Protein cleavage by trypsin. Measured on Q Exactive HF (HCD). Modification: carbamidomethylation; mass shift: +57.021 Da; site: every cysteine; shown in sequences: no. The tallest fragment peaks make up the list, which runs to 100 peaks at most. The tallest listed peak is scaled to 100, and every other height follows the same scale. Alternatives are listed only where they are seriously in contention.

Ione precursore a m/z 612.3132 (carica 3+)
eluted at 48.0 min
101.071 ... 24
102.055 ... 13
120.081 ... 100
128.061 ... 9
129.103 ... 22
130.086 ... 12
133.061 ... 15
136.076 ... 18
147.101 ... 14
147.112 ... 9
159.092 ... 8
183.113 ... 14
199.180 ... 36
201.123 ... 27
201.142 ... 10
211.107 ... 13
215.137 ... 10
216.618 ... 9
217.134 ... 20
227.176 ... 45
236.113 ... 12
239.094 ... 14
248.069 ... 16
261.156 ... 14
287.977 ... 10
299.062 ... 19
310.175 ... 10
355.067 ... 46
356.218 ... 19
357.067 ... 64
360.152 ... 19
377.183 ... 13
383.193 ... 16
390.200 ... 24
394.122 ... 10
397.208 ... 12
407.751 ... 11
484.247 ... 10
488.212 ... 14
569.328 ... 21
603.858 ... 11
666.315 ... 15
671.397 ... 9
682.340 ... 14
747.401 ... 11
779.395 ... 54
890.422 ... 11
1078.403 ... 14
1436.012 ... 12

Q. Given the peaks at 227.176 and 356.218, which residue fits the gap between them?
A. The residue matching the gap of 129.042 is glutamate (E), residue mass 129.043.

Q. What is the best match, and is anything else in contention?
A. LLEVNPFDQPGVESYK (prob. 99%)

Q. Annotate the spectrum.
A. 101.071 Imm-Q, 102.055 Imm-E, 120.081 Imm-F, 129.103 y1-H2O, 130.086 y1-NH3, 136.076 Imm-Y, 147.112 y1, 199.180 a2, 227.176 b2, 310.175 y2, 356.218 b3, 383.193 internal-PGVE, 390.200 y7^2, 397.208 y3, 488.212 internal-PFDQ, 569.328 b5, 682.340 y6, 779.395 y7, 890.422 y8-NH3